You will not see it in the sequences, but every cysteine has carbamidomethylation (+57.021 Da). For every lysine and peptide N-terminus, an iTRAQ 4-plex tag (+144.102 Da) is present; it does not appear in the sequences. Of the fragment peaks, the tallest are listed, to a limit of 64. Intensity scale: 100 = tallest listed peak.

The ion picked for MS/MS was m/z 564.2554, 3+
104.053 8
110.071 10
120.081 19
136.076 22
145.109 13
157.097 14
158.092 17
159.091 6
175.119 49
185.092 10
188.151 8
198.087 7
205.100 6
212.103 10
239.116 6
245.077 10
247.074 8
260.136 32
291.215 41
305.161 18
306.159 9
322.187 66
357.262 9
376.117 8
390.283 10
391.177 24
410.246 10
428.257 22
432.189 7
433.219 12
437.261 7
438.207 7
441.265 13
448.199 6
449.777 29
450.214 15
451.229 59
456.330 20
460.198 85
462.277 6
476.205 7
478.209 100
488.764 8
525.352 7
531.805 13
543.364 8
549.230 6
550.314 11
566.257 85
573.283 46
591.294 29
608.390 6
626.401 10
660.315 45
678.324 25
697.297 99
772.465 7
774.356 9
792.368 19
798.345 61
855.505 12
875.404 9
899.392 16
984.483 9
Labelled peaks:
175.119 y1
322.187 y2
451.229 y3
566.257 y4
697.297 y5
798.345 y6
899.392 y7
260.136 b1
391.177 b2
478.209 b3
591.294 b4
678.324 b5
792.368 b6
158.092 y1-NH3
305.161 y2-NH3
433.219 y3-H2O
549.230 y4-NH3
460.198 b3-H2O
573.283 b4-H2O
660.315 b5-H2O
774.356 b6-H2O
875.404 b7-H2O
450.214 a3
245.077 int DE
247.074 int MD
376.117 int MDE
104.053 immonium M
120.081 immonium F
145.109 intact tag
Best hit: DMSISNTTMDEFR
Estimated confidence: 0.99
Other candidates: none found
Modified residues: only the fixed ones | Error: -1.0 ppm | Intensity explained: 72% | Bond coverage: 12 of 12 | Residues the ladder does not order: none

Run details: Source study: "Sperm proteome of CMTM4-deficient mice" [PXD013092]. Taxonomy: Mus musculus. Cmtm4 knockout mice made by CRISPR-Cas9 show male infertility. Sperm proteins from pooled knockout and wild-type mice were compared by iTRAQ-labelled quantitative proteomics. The sample: material: sperm; itraq mix: Cmtm4 knockout and wild type. The enzyme used for digestion was trypsin. MS instrument: Q Exactive.